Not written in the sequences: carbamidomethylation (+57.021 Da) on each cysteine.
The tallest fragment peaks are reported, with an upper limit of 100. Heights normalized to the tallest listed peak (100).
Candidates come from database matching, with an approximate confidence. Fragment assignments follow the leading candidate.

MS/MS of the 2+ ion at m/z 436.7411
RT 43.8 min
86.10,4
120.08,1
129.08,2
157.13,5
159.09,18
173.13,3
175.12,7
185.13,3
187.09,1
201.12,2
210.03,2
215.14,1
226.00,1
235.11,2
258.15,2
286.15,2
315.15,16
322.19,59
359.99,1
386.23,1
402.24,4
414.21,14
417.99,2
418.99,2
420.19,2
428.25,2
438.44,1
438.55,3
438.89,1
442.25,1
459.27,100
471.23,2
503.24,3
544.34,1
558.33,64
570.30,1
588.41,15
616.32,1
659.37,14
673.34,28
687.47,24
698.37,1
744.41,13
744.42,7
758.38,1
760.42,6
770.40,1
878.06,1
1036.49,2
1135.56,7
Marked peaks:
- y1, 175.12
- y3, 402.24
- y4, 459.27
- y5, 558.33
- y6, 744.41
- b3, 315.15
- b4, 414.21
- b5, 471.23
- b6, 570.30
- b7, 698.37
- y2-NH3, 286.15
- imm(W), 159.09
Likeliest peptide: GAWVGVQR (prob. 0.99)
Intensity explained: 53%
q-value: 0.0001
Measured neutral mass: 871.468 Da

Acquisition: Source species: Pseudomonas fluorescens. The sample: material: cells; medium: BHI broth; time: 24 h growth; extract: whole-cell lysate, tryptic digest. Digestion: trypsin. Spectra from TripleTOF 6600.